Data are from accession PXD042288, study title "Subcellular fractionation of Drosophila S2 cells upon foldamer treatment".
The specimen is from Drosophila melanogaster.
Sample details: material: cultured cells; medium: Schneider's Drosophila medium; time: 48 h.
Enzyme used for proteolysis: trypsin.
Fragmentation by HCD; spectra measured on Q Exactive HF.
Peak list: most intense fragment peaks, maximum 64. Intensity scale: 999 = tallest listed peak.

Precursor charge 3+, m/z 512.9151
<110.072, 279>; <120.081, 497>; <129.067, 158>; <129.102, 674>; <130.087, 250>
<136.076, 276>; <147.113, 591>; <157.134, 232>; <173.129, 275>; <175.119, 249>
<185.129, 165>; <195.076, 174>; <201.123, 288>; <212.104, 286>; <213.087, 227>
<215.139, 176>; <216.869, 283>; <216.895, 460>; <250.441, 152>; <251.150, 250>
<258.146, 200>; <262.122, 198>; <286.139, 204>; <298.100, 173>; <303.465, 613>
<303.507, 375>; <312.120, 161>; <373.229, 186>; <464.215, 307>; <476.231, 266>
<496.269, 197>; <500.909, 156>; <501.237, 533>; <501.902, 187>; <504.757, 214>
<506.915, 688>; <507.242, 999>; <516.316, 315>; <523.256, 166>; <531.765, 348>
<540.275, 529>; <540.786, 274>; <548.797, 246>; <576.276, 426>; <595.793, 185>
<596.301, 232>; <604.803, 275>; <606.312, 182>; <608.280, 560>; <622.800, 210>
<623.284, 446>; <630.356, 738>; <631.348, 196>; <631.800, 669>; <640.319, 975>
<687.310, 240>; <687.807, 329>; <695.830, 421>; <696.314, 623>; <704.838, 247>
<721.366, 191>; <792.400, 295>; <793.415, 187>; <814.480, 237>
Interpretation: unknown
Measured neutral mass: 1535.723 Da